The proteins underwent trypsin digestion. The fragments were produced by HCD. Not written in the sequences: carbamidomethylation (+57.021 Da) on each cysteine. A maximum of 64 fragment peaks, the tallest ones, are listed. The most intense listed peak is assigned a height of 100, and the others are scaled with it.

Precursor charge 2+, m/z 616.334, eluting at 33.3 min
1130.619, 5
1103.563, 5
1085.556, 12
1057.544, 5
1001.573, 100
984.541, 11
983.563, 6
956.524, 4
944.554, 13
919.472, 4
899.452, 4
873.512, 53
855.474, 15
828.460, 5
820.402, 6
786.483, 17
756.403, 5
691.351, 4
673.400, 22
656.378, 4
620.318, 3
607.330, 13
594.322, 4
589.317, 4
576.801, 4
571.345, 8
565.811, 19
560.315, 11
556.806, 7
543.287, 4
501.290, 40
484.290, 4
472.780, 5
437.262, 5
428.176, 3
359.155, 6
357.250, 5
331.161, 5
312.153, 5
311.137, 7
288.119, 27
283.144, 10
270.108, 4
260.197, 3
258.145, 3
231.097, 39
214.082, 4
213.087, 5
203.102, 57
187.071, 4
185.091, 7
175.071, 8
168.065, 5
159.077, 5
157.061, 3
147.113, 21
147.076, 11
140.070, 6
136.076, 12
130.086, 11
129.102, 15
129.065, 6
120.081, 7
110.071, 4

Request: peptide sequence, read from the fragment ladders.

A precursor at m/z 616.334 with charge 2+ means a neutral mass of 1230.653 Da.

y series, read from the C-terminus, starting from water plus a proton (19.018):
y1 147.113: +128.095 = K
y? 560.315: +413.202 = a gap, left open
y? 673.400: +113.085 = L/I
y? 786.483: +113.083 = L/I
y? 873.512: +87.029 = S
y? 944.554: +71.042 = A
y? 1001.573: +57.019 = G
y? 1130.619: +129.046 = E
The gap from the last y ion to the whole peptide (MH+) is 101.04, which corresponds to T

b ions, from the N-terminus, starting at a proton (1.007):
b2 231.097: +230.090 = possibly E + T, or M + V
b3 288.119: +57.022 = G
b4 359.155: +71.036 = A
b? 828.460: +469.305 = a gap, left open
b? 956.524: +128.064 = Q
b? 1085.556: +129.032 = E
Going from the last b ion to the whole peptide (MH+ minus water): 128.09 = K

The complement of y 560.315 lies 156.11 from b 828.460: R

matched_peptide = TEGASILRQEK; calculated_mass = 1230.657 Da. These steps cannot tell L from I.

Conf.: very high, 99%
Identified fragments:
129.065 int. GA
129.102 y(1)-H2O
130.086 y(1)-NH3
147.113 y(1)
159.077 int. AS
187.071 int. EG
203.102 a(2)
213.087 b(2)-H2O
231.097 b(2)
258.145 y(2)-H2O
270.108 b(3)-H2O
288.119 b(3)
331.161 a(4)
359.155 b(4)
428.176 b(5)-H2O
437.262 y(7)++
472.780 y(8)++
501.290 y(9)++
543.287 b(10)++
556.806 y(10)-H2O++
560.315 y(4)
565.811 y(10)++
607.330 precursor-H2O++
656.378 y(5)-NH3
673.400 y(5)
786.483 y(6)
828.460 b(8)
873.512 y(7)
944.554 y(8)
956.524 b(9)
983.563 y(9)-H2O
984.541 y(9)-NH3
1001.573 y(9)
1085.556 b(10)
1130.619 y(10)